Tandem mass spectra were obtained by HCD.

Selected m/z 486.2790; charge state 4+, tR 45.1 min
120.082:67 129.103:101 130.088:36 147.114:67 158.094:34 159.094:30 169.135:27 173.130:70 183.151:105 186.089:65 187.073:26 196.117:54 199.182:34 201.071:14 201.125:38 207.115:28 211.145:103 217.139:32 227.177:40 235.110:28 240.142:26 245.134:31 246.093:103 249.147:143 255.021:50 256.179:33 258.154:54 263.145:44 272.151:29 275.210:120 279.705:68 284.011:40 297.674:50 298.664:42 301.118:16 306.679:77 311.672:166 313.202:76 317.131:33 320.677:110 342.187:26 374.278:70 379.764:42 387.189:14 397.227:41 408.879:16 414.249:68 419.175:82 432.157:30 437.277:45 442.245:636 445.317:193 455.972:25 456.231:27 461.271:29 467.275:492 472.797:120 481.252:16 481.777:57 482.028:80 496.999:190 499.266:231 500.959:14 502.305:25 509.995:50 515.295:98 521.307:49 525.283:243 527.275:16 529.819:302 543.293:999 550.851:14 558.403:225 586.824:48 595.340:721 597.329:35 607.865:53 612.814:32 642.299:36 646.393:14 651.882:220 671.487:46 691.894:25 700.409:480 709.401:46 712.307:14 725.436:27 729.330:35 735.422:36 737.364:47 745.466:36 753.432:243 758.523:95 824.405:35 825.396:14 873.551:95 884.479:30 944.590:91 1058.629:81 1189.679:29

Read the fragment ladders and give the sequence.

Precursor at m/z 486.2790 and 4+, hence neutral mass 1941.087 Da.

Reading from the C-terminal end, the y series starts at water plus a proton (19.018):
y1 147.114: +128.096 = K
y2 275.210: +128.096 = K
y3 374.278: +99.068 = V
y4 445.317: +71.039 = A
y5 558.403: +113.086 = L/I
y6 671.487: +113.084 = L/I
y7 758.523: +87.036 = S
y8 873.551: +115.028 = D
y9 944.590: +71.039 = A
y10 1058.629: +114.039 = N
y11 1189.679: +131.050 = M
Delta (MH+ - last y): 752.42 = an unread stretch

We read the b series from the N-terminus, starting from a proton (1.007):
b2 256.179: +255.172 = a gap that fits R + V (order open)
b3 313.202: +57.023 = G
b4 442.245: +129.043 = E
b5 543.293: +101.048 = T
b7 753.432: +210.139 = a gap that fits L/I + P (order open)
b8 884.479: +131.047 = M

Partial sequence: [255.172]GET[210.139]MNADSLLAVKK. L stands for leucine or isoleucine, which have the same mass.

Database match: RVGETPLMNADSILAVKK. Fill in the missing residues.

255.172 Da is RV, whose residues add up to 255.170.
210.139 Da is PL, whose residues add up to 210.137.
Total: 1941.072 Da calculated, 1941.087 Da from the precursor.

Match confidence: 0.99
Marked peaks:
y1+: 147.11
y2+: 275.21
y3+: 374.28
y4+: 445.32
y5+: 558.40
y5++: 279.71
y6+: 671.49
y7+: 758.52
y7++: 379.76
y8+: 873.55
y8++: 437.28
y9+: 944.59
y9++: 472.80
y10+: 1058.63
y10++: 529.82
y11+: 1189.68
y11++: 595.34
y11+++: 397.23
y12++: 651.88
y13++: 700.41
y13+++: 467.28
y14+++: 500.96
b2+: 256.18
b3+: 313.20
b4+: 442.25
b5+: 543.29
b5++: 272.15
b6++: 320.68
b7+: 753.43
b8+: 884.48
y1-H2O+: 129.10
y1-NH3+: 130.09
y10-NH3++: 521.31
y11-NH3++: 586.82
y13-NH3++: 691.89
b2-NH3++: 120.08
b5-H2O+: 525.28
b5-H2O++: 263.15
b6-H2O++: 311.67
b7-H2O+: 735.42
a4+: 414.25
a5+: 515.30
a7+: 725.44
prec-H2O++++: 481.78
prec-NH3++++: 482.03
internal NA-CO: 158.09
internal SI-CO: 173.13
internal PL-CO: 183.15
internal NA: 186.09
internal GE: 187.07
internal IL-CO: 199.18
internal SI: 201.13
internal PL: 211.15
internal LM-CO: 217.14
internal IL: 227.18
internal LM: 245.13
internal MN: 246.09
internal NAD: 301.12
internal MNA: 317.13
internal PLM: 342.19
internal VGET: 387.19
internal MNAD: 432.16
internal PLMN: 456.23
internal PLMNAD: 642.30